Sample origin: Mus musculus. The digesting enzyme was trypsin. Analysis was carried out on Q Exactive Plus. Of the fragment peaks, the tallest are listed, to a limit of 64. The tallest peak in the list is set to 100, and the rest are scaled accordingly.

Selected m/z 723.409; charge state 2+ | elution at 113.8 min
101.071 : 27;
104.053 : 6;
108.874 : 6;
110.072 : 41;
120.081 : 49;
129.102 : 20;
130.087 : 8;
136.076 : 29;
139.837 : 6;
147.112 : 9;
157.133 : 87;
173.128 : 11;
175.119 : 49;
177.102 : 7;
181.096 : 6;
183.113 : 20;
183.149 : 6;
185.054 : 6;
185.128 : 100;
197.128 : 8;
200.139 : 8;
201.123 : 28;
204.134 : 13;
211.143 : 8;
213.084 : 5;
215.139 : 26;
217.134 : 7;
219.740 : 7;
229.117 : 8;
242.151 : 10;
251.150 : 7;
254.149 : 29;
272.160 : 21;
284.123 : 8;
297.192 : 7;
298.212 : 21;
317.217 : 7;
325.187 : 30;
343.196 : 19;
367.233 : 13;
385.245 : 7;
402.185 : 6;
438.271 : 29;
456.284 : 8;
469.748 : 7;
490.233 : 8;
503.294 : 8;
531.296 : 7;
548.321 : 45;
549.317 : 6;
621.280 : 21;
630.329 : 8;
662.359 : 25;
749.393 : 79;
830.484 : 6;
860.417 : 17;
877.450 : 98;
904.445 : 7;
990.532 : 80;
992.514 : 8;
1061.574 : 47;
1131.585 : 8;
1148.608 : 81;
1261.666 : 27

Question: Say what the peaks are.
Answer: 101.071 [Imm-Q] | 136.076 [Imm-Y] | 157.133 [a2] | 173.128 [internal LS-CO] | 175.119 [y1] | 183.113 [internal LS-H2O] | 183.149 [internal PI-CO] | 185.128 [b2] | 201.123 [internal LS] | 211.143 [internal PI] | 242.151 [internal LQ] | 254.149 [internal LSA-H2O] | 272.160 [internal LSA] | 298.212 [b3] | 325.187 [internal NPI] | 367.233 [b4-H2O] | 385.245 [b4] | 438.271 [b5-H2O] | 456.284 [b5] | 531.296 [y9(2+)] | 548.321 [y4] | 662.359 [y5] | 749.393 [y6] | 860.417 [y7-NH3] | 877.450 [y7] | 990.532 [y8] | 1061.574 [y9] | 1131.585 [y10-NH3] | 1148.608 [y10]

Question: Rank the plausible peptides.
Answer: AILSALQSNPIYR 0.99